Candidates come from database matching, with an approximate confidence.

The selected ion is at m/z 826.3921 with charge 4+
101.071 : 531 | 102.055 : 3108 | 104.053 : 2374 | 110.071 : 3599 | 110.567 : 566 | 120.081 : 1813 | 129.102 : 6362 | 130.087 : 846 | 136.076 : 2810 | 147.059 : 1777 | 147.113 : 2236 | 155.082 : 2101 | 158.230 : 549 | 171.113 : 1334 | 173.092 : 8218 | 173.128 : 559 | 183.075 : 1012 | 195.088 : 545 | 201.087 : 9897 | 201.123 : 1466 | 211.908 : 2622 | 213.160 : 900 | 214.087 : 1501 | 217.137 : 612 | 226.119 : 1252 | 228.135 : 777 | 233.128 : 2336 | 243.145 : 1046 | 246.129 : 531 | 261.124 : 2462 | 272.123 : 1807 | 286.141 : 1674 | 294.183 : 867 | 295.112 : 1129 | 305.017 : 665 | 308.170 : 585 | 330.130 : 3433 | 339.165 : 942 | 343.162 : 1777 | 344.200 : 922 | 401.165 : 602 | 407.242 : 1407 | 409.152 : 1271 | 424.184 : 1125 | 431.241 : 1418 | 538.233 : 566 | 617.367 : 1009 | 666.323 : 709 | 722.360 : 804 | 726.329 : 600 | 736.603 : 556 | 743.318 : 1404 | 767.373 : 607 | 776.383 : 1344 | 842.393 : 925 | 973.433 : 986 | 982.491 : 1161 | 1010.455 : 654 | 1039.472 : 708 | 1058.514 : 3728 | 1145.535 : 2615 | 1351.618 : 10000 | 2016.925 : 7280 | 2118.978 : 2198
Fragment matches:
y1+ +K 147.11
y2+ +F 294.18
y3+ +H 431.24
y5+ +YQ 722.36
y8+ +EGM 1039.47
y11+ +PSQ 1351.62
y16+ 2016.93
b2+ +AE 201.09
b3+ +E 330.13
b4+ +A 401.17
b8+ 743.32
b9+ +V 842.39
b10+ +M 973.43
y1-H2O+ 129.10
y1-NH3+ 130.09
b2-H2O+ 183.08
b20-NH3+ 2118.98
a2+ 173.09
internal-AV 171.11
internal-VT-CO 173.13
internal-VT 201.12
internal-LV 213.16
internal-AGV 228.14
internal-PY-CO 233.13
internal-NK 243.15
internal-PY 261.12
internal-GVD 272.12
internal-VDA 286.14
internal-MY 295.11
internal-AGVD 343.16
internal-VML 344.20
internal-PYYN 538.23
internal-PYYNK 666.32
immonium Q 101.07
immonium E 102.06
immonium M 104.05
immonium H 110.07
immonium F 120.08
immonium Y 136.08
Proposed sequence: AEEAGVDAVMLVTPYYNKPSQEGMYQHFK
Match confidence: 0.90
Mass error: -0.9 ppm | Source protein: 4-hydroxy-tetrahydrodipicolinate synthase (dapA, Q04796) | Position in protein: 93-121

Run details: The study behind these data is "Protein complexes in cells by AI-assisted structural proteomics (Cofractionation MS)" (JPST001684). Derived from Bacillus subtilis subsp. subtilis str. 168. Sample details: strain: 168. The peptides result from digestion with trypsin. Instrument of acquisition: Q Exactive.